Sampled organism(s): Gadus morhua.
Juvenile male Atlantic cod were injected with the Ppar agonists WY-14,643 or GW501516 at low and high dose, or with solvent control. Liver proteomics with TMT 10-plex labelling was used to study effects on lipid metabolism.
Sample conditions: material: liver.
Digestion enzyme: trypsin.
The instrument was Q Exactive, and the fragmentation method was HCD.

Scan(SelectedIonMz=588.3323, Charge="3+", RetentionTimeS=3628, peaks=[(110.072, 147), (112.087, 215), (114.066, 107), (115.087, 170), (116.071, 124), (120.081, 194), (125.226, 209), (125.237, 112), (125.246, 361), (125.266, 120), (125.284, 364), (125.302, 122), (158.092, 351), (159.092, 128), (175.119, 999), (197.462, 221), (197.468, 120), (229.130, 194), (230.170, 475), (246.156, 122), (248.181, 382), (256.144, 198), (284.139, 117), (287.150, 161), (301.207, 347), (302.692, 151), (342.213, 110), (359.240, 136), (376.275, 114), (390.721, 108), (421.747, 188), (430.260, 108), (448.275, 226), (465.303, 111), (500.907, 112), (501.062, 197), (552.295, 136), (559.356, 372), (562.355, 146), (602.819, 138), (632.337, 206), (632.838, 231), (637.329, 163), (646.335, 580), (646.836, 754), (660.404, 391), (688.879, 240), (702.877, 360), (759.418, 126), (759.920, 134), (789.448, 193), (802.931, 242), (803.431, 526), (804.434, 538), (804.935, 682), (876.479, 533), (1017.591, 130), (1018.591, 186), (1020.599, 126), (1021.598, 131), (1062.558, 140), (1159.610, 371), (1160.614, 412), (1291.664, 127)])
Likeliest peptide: [TMT6plex]-AFRPWSETSILAR
Est. probability: 0.99
Calculated mass: 1761.9729 Da
Share of listed intensity explained: 56%
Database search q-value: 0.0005
Protein match: methylmalonate-semialdehyde dehydrogenase (CoA acylating) (ALDH6A1, A0A8C5AQ03)
Position in protein: 116-128
Organism: Gadus morhua
Stretches of unproven order: none
Annotation:
* 175.119 = y1
* 246.156 = y2
* 359.240 = y3
* 559.356 = y5
* 660.404 = y6
* 789.448 = y7
* 876.479 = y8
* 1062.558 = y9
* 1159.610 = y10
* 301.207 = b1
* 448.275 = b2
* 302.692 = b3²⁺
* 552.295 = b7²⁺
* 602.819 = b8²⁺
* 1291.664 = b9
* 646.335 = b9²⁺
* 702.877 = b10²⁺
* 759.418 = b11²⁺
* 158.092 = y1-NH3
* 229.130 = y2-NH3
* 342.213 = y3-NH3
* 430.260 = b2-H2O
* 637.329 = b9-H2O²⁺
* 256.144 = internal-PW-CO
* 284.139 = internal-PW
* 112.087 = imm R-NH3
* 120.081 = imm F
* 159.092 = imm W
* 230.170 = whole tag
* 646.836 = b9²⁺ isotope
* 759.920 = b11²⁺ isotope
* 1160.614 = y10 isotope